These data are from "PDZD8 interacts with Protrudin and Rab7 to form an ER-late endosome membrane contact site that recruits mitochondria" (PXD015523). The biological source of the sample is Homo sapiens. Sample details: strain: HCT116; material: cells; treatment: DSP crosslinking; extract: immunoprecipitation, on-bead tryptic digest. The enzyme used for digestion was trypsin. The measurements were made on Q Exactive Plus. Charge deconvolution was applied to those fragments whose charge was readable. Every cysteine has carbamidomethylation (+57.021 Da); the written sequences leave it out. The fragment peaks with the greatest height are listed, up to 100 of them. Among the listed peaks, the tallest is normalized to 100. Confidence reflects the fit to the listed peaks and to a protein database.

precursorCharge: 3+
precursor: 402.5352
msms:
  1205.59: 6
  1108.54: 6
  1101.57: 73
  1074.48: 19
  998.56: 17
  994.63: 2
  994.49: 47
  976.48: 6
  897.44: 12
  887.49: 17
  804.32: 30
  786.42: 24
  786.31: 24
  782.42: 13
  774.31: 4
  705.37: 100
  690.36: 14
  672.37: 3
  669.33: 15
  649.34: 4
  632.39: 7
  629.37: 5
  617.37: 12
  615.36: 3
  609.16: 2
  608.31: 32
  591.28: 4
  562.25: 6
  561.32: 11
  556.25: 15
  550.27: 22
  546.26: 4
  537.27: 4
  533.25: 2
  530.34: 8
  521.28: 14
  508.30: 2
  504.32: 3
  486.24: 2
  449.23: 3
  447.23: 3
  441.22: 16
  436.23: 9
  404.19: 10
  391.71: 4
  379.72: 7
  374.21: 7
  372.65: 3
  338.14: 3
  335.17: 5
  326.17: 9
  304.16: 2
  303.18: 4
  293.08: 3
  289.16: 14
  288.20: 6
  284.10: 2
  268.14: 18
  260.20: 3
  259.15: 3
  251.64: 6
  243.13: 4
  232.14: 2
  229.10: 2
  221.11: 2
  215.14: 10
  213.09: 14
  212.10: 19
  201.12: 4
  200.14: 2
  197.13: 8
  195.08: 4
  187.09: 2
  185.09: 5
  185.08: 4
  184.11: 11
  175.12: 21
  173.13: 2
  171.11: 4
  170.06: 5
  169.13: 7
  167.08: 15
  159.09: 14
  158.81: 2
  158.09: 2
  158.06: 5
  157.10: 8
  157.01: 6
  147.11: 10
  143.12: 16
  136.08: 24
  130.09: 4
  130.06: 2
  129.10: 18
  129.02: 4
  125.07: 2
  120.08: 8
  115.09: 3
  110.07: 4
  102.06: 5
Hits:
  PNPDILDHER: 0.99
Mods: none
Precursor error: +0.1 ppm
Share of listed intensity explained: 23%
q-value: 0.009
Protein match: Serine/arginine repetitive matrix protein 2 (SRRM2, Q9UQ35)
Taxon: Homo sapiens
Residues whose order the peaks leave open: none
Peak assignments: 175.12 [y1] | 304.16 [y2] | 441.22 [y3] | 221.11 [y3^2+] | 556.25 [y4] | 669.33 [y5] | 335.17 [y5^2+] | 782.42 [y6] | 391.71 [y6^2+] | 897.44 [y7] | 449.23 [y7^2+] | 994.49 [y8] | 1108.54 [y9] | 212.10 [b2] | 537.27 [b5] | 158.09 [y1-NH3] | 976.48 [y8-H2O] | 546.26 [y9-NH3^2+] | 195.08 [b2-NH3] | 184.11 [a2] | 1205.59 [precursor] | 326.17 [int(PDI)] | 102.06 [imm E] | 110.07 [imm H]